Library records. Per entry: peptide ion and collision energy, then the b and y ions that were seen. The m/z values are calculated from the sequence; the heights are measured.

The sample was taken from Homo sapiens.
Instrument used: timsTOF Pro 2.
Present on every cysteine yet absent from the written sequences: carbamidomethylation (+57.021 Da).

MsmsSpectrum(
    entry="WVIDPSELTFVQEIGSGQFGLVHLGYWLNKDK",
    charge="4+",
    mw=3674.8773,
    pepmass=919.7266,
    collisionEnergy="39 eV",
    mass_to_charge=[286.155,504.278,514.266,637.338,803.441,827.393,909.489,937.999,940.477,966.504,1010.026,1041.525,1066.568,1131.089,1188.594,1195.119,1287.662,1415.721],
    h=[895,927,385,999,444,450,464,692,385,72,633,202,901,118,366,450,333,222],
    assignment=["b2","y4","b4","y10^2","y6","b7","y15^2","y16^2","b8","y7","y18^2","b9","y19^2","y20^2","b10","y21^2","b11","b12"]
)

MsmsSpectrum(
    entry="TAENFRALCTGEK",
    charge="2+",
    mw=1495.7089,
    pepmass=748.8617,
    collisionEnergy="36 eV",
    mass_to_charge=[333.177,434.225,563.246,594.255,707.339,719.347,778.376,790.384,903.468,1063.499,1081.546,1164.547,1195.589,1221.568,1324.631,1350.611],
    h=[999,724,433,913,417,858,810,236,967,889,692,574,150,456,637,653],
    assignment=["y3","y4","b5","y5","y6","b6","y7","b7","b8","b9","y9","b10","y10","b11","y11","b12"]
)

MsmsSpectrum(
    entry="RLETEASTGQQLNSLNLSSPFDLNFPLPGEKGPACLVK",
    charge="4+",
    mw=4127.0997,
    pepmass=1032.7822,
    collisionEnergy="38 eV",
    mass_to_charge=[500.283,601.294,657.836,683.382,700.362,714.857,744.407,758.374,787.394,814.916,871.937,888.442,928.479,971.995,1015.511,1050.053,1093.569,1137.085,1137.572,1193.627,1201.581,1250.649,1251.627,1308.649,1314.665,1407.728],
    h=[361,712,584,903,595,744,255,733,383,345,510,319,505,361,351,446,558,526,516,170,584,197,584,425,324,999],
    assignment=["b4","b11^2","b12^2","y13^2","b6","b13^2","y7","b14^2","b7","b15^2","b16^2","b8","b17^2","b18^2","b19^2","y19^2","y20^2","y21^2","b21^2","y22^2","b11","y23^2","b23^2","b24^2","b12","y26^2"]
)

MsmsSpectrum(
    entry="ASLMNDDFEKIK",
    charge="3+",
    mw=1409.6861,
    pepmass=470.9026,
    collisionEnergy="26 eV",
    mass_to_charge=[517.334,570.274,626.816,664.403,670.332,779.430,894.457,1008.500,1139.540],
    h=[105,502,999,387,497,315,492,296,62],
    assignment=["y4","y9^2","y10^2","y5","y11^2","y6","y7","y8","y9"]
)